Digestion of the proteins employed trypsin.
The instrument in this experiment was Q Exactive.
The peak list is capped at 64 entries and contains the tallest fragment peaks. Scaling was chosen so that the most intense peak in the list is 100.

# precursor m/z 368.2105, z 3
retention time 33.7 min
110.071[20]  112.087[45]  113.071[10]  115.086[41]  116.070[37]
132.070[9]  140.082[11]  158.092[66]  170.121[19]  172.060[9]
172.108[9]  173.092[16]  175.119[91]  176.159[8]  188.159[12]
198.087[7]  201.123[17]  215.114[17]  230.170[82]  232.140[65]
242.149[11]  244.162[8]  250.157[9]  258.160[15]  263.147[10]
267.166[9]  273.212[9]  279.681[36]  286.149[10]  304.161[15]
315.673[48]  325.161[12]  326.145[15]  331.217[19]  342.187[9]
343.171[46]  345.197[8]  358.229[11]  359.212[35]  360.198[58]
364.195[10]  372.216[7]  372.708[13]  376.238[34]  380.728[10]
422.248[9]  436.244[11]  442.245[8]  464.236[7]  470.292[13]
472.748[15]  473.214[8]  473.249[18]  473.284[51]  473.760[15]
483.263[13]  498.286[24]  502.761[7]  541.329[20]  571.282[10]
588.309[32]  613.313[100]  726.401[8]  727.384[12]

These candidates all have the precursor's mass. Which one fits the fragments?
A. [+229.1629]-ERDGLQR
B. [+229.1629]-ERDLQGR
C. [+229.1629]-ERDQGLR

Candidate B: [+229.1629]-ERDLQGR. Number of matched b and y ions: 7 for A, 11 for B and 7 for C.

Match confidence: 99%
Annotation:
- 112.087: immonium R-NH3
- 158.092: y1-NH3+
- 175.119: y1+
- 215.114: y2-NH3+
- 230.170: cleaved tag
- 232.140: y2+
- 242.149: internal LQ
- 258.160: b2++
- 315.673: b3++
- 331.217: a1+
- 342.187: y3-H2O+
- 343.171: y3-NH3+
- 359.212: b1+
- 360.198: y3+
- 364.195: y6-NH3++
- 372.216: b4++
- 372.708: y6++
- 436.244: b5++
- 473.284: y4+
- 498.286: b2-NH3+
- 571.282: y5-NH3+
- 588.309: y5+
- 613.313: b3-NH3+
- 726.401: b4-NH3+
- 727.384: y6-NH3+